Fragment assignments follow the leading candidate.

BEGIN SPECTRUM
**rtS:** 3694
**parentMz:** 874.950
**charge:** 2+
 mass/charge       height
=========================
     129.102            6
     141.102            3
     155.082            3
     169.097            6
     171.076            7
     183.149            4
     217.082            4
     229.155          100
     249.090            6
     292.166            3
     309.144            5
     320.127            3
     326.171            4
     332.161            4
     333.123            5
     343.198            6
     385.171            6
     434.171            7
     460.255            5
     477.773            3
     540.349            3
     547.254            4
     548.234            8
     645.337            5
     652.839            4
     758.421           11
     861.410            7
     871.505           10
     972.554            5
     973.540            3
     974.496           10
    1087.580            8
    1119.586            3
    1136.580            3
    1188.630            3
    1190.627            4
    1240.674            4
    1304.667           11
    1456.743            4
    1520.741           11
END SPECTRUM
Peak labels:
- int PA-CO, 141.10
- int PA, 169.10
- b2, 217.08
- y2, 229.16
- int TM(+15.99), 249.09
- int YK, 292.17
- int TM(+15.99)A, 320.13
- y3-NH3, 326.17
- int PAY, 332.16
- int M(+15.99)AN, 333.12
- y3, 343.20
- b4, 385.17
- int TM(+15.99)AN, 434.17
- int PAYK, 460.26
- b5, 548.23
- int PAYKGQ, 645.34
- b8, 861.41
- b9, 974.50
- b10, 1087.58
- b11, 1188.63
- b14-CH4SO, 1456.74
- b14, 1520.74
Peptide candidates:
1) TDPAYKGQILTM(+15.99)ANPI (0.99)
Theoretical neutral mass: 1747.8815 Da
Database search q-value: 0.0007
Source protein: Carbamoyl-phosphate synthase [ammonia], mitochondrial (CPS1, P31327)
Location: 85-100
Residues the ladder does not order: T1-D2, P3-A4, K6-Q8, M12-A13, P15-I16

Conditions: The analysed material came from Homo sapiens. Recorded for this sample: extract: HLA-I bound peptides (immunoprecipitation). Peptides analyzed as is, no protease digest. Acquisition details: instrument Orbitrap Fusion Lumos, fragmentation HCD.